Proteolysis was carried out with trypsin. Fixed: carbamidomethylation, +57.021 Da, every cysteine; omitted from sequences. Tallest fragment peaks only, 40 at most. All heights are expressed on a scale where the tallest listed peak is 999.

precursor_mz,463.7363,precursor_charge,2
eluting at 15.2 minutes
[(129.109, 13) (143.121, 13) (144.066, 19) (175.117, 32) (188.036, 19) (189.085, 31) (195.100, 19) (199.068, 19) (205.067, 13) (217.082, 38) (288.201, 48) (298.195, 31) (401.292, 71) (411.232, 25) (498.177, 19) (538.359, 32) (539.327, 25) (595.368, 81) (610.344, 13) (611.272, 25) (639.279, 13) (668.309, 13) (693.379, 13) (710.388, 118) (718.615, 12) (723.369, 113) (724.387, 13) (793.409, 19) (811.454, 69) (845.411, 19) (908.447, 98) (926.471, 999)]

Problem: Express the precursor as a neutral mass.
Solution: The expression (m/z − 1.00728) × 2 evaluates to 925.458 Da.

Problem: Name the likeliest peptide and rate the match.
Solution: DTDGHLIR, 99%

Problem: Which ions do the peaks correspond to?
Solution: {"175.117": "y_1", "189.085": "a_2", "199.068": "b_2-H2O", "217.082": "b_2", "288.201": "y_2", "298.195": "y_5++", "401.292": "y_3", "538.359": "y_4", "595.368": "y_5", "611.272": "a_6", "639.279": "b_6", "693.379": "y_6-NH3", "710.388": "y_6", "793.409": "y_7-H2O", "811.454": "y_7", "926.471": "prec"}

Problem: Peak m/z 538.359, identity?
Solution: m/z 538.359 is y_4: the last 4 residues (HLIR), charge 1+.

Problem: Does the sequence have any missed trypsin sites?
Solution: No.

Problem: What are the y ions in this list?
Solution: y1, y2, y3, y4, y5, y6 and y7.

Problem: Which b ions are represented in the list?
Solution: b2 and b6.